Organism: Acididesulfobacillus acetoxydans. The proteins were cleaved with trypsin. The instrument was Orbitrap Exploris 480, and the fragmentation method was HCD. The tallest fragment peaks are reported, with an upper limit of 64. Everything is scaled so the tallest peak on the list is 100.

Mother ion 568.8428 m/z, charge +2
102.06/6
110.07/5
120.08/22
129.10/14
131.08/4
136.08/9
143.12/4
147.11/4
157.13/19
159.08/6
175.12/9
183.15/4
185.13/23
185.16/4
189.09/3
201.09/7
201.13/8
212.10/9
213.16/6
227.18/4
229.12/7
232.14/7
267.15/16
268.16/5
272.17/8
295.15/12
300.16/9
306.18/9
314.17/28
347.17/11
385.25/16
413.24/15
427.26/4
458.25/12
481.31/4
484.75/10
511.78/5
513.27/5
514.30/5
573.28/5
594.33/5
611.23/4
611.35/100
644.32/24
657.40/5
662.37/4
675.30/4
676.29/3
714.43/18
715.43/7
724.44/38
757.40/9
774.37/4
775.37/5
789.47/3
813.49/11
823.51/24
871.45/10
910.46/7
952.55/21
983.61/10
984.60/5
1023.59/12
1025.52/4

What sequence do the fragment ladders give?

The precursor sits at m/z 568.8428 with charge 2+, so the neutral mass is 1135.671 Da.

The y-ion series, read from the C-terminus, with a start of 19.018 (water plus a proton):
y1 175.12: +156.10 = R
y2 272.17: +97.05 = P
y3 385.25: +113.08 = L/I
y4 514.30: +129.05 = E
y5 611.35: +97.05 = P
y6 724.44: +113.09 = L/I
y7 823.51: +99.07 = V
y8 952.55: +129.04 = E
y9 1023.59: +71.04 = A
From the last y ion up to MH+: 113.09 = L/I

From a start of one proton (1.007), the b ions read from the N-terminal end:
b2 185.13: +184.12 = a gap, perhaps A + L/I
b3 314.17: +129.04 = E
b4 413.24: +99.07 = V

Assigned peptide LAEVLPELPR, theoretical mass 1135.660 Da. The masses do not tell L from I, so that choice is not read from the ladders.

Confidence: 99%
Peak assignments: 611.35 [y5]; 724.44 [y6]; 314.17 [b3]; 823.51 [y7]; 185.13 [b2]; 952.55 [y8]; 157.13 [a2]; 385.25 [y3]; 413.24 [b4]; 1023.59 [y9]; 300.16 [internal-AEV]; 175.12 [y1]; 306.18 [y5++]; 201.13 [internal-EV-CO]; 272.17 [y2]; 201.09 [internal-AE]; 229.12 [internal-EV]; 102.06 [immonium E]; 213.16 [internal-VL]; 594.33 [y5-NH3]; 514.30 [y4]; 185.16 [internal-VL-CO]
Likely interfering peptide: TGGDIYIGIVGPVRTGK (3+), giving 147.11 [y1]; 159.08 [b2]; 657.40 [y6]; 714.43 [y7]; 813.49 [y8]; 983.61 [y10]